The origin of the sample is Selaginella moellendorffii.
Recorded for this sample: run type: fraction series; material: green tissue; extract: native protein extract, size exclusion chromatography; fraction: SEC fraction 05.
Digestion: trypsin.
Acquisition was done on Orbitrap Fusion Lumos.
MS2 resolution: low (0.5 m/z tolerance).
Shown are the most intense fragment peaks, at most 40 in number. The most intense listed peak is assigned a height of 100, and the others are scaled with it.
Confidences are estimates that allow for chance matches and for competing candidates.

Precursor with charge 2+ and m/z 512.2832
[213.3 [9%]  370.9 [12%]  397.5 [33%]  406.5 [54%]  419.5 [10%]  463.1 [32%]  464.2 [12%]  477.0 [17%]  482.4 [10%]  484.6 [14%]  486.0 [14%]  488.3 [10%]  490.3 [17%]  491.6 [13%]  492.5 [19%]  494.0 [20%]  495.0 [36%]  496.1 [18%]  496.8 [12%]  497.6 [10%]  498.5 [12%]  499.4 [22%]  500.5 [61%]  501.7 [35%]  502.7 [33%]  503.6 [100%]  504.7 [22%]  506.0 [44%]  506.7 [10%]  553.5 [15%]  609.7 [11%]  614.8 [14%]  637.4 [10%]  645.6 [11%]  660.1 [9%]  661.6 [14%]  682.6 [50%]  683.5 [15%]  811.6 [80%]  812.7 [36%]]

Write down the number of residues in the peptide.
8 amino acid residues.

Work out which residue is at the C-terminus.
Arginine, symbol R.

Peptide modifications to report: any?
None to report.

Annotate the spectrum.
{"b2": 213.3, "y6²⁺": 406.5, "y7²⁺": 463.1, "precursor-H2O²⁺": 503.6, "y4": 553.5, "y5": 682.6, "y5 isotope": 683.5, "y6": 811.6, "y6 isotope": 812.7}

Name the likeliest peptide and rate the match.
VIEEHIQR 0.95

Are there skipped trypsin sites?
Missed cleavages: none.

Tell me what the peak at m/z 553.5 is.
The ion at m/z 553.5 is y4, corresponding to the last 4 residues (HIQR), charge 1+.